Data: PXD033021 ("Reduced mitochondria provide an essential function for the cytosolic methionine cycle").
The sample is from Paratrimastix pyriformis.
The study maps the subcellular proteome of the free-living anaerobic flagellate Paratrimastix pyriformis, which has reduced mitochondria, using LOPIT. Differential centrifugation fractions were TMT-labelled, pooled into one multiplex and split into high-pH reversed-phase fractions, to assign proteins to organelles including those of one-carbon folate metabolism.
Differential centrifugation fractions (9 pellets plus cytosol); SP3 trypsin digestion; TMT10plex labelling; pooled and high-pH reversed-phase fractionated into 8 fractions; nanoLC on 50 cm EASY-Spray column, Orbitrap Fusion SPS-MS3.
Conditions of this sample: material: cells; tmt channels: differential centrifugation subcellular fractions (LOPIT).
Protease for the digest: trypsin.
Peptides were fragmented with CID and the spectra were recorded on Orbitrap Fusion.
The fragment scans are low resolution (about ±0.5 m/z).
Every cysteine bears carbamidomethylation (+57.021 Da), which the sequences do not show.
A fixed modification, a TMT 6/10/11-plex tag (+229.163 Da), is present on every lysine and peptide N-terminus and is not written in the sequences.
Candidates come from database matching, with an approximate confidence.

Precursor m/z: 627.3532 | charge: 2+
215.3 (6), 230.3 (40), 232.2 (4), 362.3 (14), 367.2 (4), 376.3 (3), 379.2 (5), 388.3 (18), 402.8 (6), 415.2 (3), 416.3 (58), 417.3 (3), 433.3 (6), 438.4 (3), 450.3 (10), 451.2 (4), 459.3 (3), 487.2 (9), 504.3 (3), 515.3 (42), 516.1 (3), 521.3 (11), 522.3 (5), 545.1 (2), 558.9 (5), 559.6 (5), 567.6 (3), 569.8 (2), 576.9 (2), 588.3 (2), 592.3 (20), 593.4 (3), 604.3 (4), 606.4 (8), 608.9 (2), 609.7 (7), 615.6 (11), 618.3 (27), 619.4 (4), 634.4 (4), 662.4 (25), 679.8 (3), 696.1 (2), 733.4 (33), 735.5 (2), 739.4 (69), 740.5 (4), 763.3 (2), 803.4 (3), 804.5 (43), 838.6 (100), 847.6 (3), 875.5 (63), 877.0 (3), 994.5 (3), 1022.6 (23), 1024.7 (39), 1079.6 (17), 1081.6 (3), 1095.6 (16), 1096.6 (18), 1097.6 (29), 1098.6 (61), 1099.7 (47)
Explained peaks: [(232.2, "y2"), (379.2, "y3"), (450.3, "y4"), (521.3, "y5"), (592.3, "y6"), (739.4, "y7"), (838.6, "y8"), (416.3, "b1"), (515.3, "b2"), (662.4, "b3"), (733.4, "b4"), (804.5, "b5"), (875.5, "b6"), (1022.6, "b7"), (1079.6, "b8"), (362.3, "y3-NH3"), (504.3, "y5-NH3"), (388.3, "a1"), (487.2, "a2"), (634.4, "a3"), (847.6, "a6"), (994.5, "a7"), (618.3, "p-H2O++"), (417.3, "b1 13C"), (451.2, "y4 13C"), (516.1, "b2 13C"), (522.3, "y5 13C"), (593.4, "y6 13C"), (740.5, "y7 13C")]
Proposed sequence: WVFAAAFGR
Confidence: near certain
Modified residues: only the fixed ones; From protein: Uncharacterized protein (PAPYR_7483, A0ABQ8UD57); Position in protein: 193-201; Organism: Paratrimastix pyriformis